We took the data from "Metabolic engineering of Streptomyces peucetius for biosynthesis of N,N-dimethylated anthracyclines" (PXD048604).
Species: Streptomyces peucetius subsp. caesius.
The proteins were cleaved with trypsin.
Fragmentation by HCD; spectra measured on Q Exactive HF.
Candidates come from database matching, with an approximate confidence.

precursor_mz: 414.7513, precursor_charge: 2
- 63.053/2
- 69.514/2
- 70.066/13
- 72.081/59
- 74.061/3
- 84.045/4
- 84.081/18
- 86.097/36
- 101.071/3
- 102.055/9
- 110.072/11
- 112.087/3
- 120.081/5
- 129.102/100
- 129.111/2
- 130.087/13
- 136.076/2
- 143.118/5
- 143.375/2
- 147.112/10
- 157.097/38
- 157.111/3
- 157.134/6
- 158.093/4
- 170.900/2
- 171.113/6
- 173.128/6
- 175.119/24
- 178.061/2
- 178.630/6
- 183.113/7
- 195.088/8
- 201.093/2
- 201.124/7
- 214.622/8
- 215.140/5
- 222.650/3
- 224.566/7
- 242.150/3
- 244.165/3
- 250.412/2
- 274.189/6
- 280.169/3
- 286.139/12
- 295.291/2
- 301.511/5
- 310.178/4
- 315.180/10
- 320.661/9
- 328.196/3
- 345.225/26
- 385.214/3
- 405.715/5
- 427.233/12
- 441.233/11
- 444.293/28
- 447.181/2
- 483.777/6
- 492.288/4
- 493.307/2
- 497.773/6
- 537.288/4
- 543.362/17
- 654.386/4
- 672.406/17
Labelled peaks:
129.102,a2
72.081,immonium V
157.097,b2
444.293,y4
345.225,y3
175.119,y1
543.362,y5
672.406,y6
286.139,b3
102.055,immonium E
274.189,y2
171.113,internal VA
143.118,internal VA-CO
654.386,b7
84.045,immonium E-H2O
158.093,y1-NH3
112.087,immonium R-NH3
328.196,y3-NH3
385.214,b4
222.650,y4 2+
Sequence: GVEVVAVR - near certain, 99%
Modifications: none
Chemical formula: C36H65N11O11
Theoretical neutral mass: 827.4865 Da
Matched intensity: 56%
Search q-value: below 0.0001
Neutral mass: 827.488 Da